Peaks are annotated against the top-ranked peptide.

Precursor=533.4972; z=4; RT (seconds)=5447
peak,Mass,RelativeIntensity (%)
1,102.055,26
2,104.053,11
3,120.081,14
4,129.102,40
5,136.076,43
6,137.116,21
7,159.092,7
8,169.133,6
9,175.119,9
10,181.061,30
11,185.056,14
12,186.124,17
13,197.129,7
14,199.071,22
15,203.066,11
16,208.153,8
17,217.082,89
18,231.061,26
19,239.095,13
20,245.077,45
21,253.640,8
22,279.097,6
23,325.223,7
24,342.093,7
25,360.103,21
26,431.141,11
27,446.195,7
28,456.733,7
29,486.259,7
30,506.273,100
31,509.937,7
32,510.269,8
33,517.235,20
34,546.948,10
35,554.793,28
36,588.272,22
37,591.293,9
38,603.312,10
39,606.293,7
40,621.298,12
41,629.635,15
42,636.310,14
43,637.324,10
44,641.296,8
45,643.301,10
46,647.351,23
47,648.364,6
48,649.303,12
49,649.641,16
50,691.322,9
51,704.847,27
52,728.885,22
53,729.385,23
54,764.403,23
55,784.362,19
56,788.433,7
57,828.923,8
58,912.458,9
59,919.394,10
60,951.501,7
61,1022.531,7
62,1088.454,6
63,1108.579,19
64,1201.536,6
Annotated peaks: imm E (102.055), imm F (120.081), imm Y (136.076), internal-PV-CO (169.133), y1 (175.119), internal-GK (186.124), internal-PV (197.129), internal-DD-CO (203.066), a2 (217.082), internal-DD (231.061), b2 (245.077), y4²⁺ (253.640), internal-YD (279.097), internal-KPV (325.223), b3-H2O (342.093), b3 (360.103), internal-DDEA (431.141), y7²⁺ (456.733), y12³⁺ (486.259), y4 (506.273), y13³⁺ (509.937), y13³⁺ isotope (510.269), y9²⁺ (554.793), y15³⁺ (591.293), internal-PVKYD (603.312), y5 (621.298), y16³⁺ (629.635), y11²⁺ (647.351), y12²⁺ (728.885), y12²⁺ isotope (729.385), y13²⁺ (764.403), y6 (784.362), y14²⁺ (828.923), y7 (912.458), y9 (1108.579)
Leading candidate: DEDDEAYGKPVKYDPSFR
How sure: very high
Modifications: none; Formula: C94H135N23O34; Mass error: +2.6 ppm; Explained intensity: 65%; Bonds covered: 12 of 17; From protein: Choline transporter-like protein 4 (SLC44A4, Q53GD3); Position in protein: 7-24; Species: Homo sapiens; Measured neutral mass: 2129.960 Da; Order not shown by the fragments: D1-E2, G8-K9, P10-V11, P15-F17

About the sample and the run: Material from Homo sapiens was analysed. Sample details: material: FFPE prostate tissue; extract: whole cell protein extract; method: super-SILAC spike-in, SAX fractionation, Q Exactive. The digest was prepared with trypsin. Acquired with HCD fragmentation.